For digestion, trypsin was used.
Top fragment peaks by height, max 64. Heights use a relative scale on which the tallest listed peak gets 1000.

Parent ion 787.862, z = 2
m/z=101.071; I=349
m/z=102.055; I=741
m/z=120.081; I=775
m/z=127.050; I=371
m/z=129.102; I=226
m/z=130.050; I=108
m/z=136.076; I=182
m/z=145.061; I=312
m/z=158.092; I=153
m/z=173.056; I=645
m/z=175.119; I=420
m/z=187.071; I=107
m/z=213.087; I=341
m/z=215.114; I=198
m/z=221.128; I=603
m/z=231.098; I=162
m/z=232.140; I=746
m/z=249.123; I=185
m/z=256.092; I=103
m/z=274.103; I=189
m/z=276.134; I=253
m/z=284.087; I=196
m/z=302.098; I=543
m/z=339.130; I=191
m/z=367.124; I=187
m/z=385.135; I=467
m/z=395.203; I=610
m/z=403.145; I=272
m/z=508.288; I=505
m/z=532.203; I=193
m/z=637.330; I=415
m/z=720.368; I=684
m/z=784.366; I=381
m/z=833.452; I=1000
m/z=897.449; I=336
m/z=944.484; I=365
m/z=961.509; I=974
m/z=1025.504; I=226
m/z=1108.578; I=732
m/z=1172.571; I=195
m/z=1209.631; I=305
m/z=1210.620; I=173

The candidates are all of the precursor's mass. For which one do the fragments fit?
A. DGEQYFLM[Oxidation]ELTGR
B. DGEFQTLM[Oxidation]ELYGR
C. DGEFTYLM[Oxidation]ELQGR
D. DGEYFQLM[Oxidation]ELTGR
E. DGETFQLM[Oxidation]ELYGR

Answer E: DGETFQLM[Oxidation]ELYGR.

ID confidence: 99%
Assigned peaks: 101.071 imm(Q), 102.055 imm(E), 120.081 imm(F), 136.076 imm(Y), 145.061 a2+, 158.092 y1-NH3+, 173.056 b2+, 175.119 y1+, 187.071 internal GE, 213.087 internal ET-H2O, 215.114 y2-NH3+, 221.128 internal TF-CO, 231.098 internal ET, 232.140 y2+, 249.123 internal TF, 274.103 a3+, 276.134 internal FQ, 284.087 b3-H2O+, 302.098 b3+, 385.135 b4-H2O+, 395.203 y3+, 403.145 b4+, 508.288 y4+, 532.203 b5-H2O+, 637.330 y5+, 720.368 y6-CH4SO+, 784.366 y6+, 833.452 y7-CH4SO+, 897.449 y7+, 961.509 y8-CH4SO+, 1025.504 y8+, 1108.578 y9-CH4SO+, 1172.571 y9+, 1209.631 y10-CH4SO+